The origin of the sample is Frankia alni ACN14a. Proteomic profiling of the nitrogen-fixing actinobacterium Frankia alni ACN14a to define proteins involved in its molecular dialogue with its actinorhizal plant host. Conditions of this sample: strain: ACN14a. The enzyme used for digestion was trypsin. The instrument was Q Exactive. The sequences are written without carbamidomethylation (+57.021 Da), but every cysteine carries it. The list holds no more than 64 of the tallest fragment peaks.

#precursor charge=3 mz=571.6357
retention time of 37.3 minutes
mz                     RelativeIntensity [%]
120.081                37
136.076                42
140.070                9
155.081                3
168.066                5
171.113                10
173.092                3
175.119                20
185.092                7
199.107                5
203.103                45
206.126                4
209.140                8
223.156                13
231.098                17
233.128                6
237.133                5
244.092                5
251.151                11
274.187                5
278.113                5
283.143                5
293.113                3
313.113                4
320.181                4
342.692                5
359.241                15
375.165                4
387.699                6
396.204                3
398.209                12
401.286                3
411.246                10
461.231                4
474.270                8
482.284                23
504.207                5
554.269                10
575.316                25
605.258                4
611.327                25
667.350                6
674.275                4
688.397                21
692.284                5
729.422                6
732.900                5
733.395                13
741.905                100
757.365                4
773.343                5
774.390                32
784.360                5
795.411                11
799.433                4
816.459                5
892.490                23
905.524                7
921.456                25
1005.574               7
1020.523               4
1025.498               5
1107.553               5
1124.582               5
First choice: TEPGRGGEIQITDALR (near certain)
PTMs: none | Chemical formula: C71H121N23O26 | Share of listed intensity explained: 41% | Taxon: Frankia alni | Observed mass: 1711.885 Da
Peak annotations:
m/z 175.119: y1
m/z 359.241: y3
m/z 474.270: y4
m/z 575.316: y5
m/z 688.397: y6
m/z 816.459: y7
m/z 741.905: y14^2
m/z 231.098: b2
m/z 784.360: b8
m/z 1025.498: b10
m/z 799.433: y7-17
m/z 732.900: y14-18^2
m/z 733.395: y14-17^2
m/z 203.103: a2
m/z 244.092: internal GGE
m/z 554.269: internal PGRGGE
Likely also present: TPYNESVFYEAHVR, charge 3, m/z 571.27; its peaks: b2 199.107, y2 274.187, y3 411.246, y4 482.284, b5 605.258, y5 611.327, y6 774.390, y7 921.456, y8 1020.523, y9 1107.553